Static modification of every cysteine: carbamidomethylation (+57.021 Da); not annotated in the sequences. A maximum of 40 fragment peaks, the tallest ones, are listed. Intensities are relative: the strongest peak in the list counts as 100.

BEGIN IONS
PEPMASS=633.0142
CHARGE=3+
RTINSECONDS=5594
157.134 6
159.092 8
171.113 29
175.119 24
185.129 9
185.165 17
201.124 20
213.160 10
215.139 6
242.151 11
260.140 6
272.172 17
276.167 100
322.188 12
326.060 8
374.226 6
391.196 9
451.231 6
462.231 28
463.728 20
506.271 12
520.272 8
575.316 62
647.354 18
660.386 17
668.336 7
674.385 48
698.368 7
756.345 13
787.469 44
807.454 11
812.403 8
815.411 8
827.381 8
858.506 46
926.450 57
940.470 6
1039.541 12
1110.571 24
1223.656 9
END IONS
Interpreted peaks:
157.134 → int(IA-CO)
171.113 → b2
175.119 → y1
185.129 → int(IA)
185.165 → int(LV-CO)
213.160 → int(LV)
242.151 → b3
276.167 → y2
391.196 → y3
462.231 → y4
463.728 → b9^2+
520.272 → b10^2+
575.316 → y5
674.385 → y6
698.368 → b7
787.469 → y7
812.403 → b8
858.506 → y8
926.450 → b9
1039.541 → b10
1110.571 → b11
1223.656 → b12
What it could be:
1) VAAFTHANNIALVIADTR [0.99]
Elemental formula: C84H137N25O25 | Theoretical neutral mass: 1896.0217 Da | Intensity explained: 76% | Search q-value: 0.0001 | Organism: Bombyx mori

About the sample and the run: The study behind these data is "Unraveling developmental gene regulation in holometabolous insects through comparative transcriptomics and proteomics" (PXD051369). The sample is from Bombyx mori. The sample: material: whole animal; time: egg, freshly laid (white); stage: egg. Cleaved with trypsin. The spectra come from Orbitrap Exploris 480, and fragmentation was by HCD.